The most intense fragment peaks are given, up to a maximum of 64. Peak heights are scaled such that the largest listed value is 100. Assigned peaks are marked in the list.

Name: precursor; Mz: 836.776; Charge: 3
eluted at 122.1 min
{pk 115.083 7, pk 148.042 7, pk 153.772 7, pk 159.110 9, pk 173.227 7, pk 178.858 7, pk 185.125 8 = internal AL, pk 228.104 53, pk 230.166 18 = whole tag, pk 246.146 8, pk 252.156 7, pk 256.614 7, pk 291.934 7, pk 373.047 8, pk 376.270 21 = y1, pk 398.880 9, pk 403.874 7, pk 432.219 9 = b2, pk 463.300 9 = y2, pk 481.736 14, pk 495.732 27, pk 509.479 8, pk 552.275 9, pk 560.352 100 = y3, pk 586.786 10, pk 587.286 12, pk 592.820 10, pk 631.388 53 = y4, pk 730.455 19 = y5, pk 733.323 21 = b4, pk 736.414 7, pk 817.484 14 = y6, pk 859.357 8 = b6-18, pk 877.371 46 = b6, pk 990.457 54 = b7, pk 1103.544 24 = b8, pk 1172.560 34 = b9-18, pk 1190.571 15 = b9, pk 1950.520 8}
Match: [TMT6plex]-DSWN[Deamidated]SGIISVMSALSVAPSK[TMT6plex]
Confidence in the match: probable
Molecular formula: C105[13C]8H184N24[15N]2O35S; Calculated monoisotopic mass: 2507.3347 Da; Matched intensity: 64%; Backbone bonds with an ion: 12 of 19; Protein match: MICOS complex subunit MIC13 (Micos13, Q8R404); Location: 83-102

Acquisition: The sample was sourced from Mus musculus. Recorded for this sample: run type: fraction series; material: striatum; mixed conditions: vehicle + L-dopa and sitagliptin + L-dopa; fraction: fraction 07. The protease used was trypsin. Mass spectrometer Orbitrap Exploris 240, fragmentation HCD.